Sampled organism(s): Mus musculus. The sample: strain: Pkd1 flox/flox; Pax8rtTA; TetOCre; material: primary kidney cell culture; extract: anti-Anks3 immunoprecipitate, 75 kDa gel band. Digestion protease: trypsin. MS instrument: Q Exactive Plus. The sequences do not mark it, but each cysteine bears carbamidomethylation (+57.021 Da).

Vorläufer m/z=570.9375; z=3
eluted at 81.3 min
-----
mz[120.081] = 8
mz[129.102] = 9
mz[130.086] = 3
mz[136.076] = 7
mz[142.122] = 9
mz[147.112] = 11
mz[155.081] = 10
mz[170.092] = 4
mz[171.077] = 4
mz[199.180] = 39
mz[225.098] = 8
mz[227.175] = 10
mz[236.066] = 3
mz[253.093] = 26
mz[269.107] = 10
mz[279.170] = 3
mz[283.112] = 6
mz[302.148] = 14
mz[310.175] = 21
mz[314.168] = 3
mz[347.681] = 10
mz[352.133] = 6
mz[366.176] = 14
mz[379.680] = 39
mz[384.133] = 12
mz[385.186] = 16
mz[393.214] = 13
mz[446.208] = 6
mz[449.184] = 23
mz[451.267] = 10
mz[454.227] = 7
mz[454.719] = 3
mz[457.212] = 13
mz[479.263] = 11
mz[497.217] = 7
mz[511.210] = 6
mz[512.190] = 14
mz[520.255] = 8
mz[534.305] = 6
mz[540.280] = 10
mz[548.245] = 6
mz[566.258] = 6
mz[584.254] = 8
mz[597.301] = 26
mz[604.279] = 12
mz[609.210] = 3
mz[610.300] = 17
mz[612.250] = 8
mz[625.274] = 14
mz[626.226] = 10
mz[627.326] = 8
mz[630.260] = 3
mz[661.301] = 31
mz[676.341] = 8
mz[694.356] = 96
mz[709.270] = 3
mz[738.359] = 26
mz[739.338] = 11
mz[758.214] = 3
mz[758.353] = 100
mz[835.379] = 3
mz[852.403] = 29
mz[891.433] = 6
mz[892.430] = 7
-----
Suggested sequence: LLDHMQNTPGFM[+15.9949]YK
Confidence in the match: 99%
Could also be: none close
Modifications: oxidation on M12 | Formula: C76H115N19O22S2 | Calculated mass: 1709.7905 Da | Share of listed intensity explained: 80% | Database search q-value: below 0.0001 | Taxon: Mus musculus | Order not shown by the fragments: D3-H4
Peak identities: [(147.112, "y1"), (310.175, "y2"), (457.212, "y3"), (604.279, "y4"), (661.301, "y5"), (758.353, "y6"), (379.680, "y6^2"), (227.175, "b2"), (479.263, "b4"), (610.300, "b5"), (738.359, "b6"), (852.403, "b7"), (129.102, "y1-H2O"), (130.086, "y1-NH3"), (393.214, "y3-CH4SO"), (540.280, "y4-CH4SO"), (597.301, "y5-CH4SO"), (694.356, "y6-CH4SO"), (347.681, "y6-CH4SO^2"), (835.379, "b7-NH3"), (199.180, "a2"), (451.267, "a4"), (155.081, "PG internal"), (225.098, "DH-CO internal"), (253.093, "DH internal"), (269.107, "HM internal"), (302.148, "PGF internal"), (352.133, "GFM[+15.9949] internal"), (366.176, "LDH internal"), (384.133, "DHM internal"), (449.184, "PGFM[+15.9949] internal"), (497.217, "LDHM internal"), (511.210, "HMQN internal"), (512.190, "DHMQ internal"), (612.250, "PGFM[+15.9949]Y internal"), (120.081, "imm(F)"), (136.076, "imm(Y)")]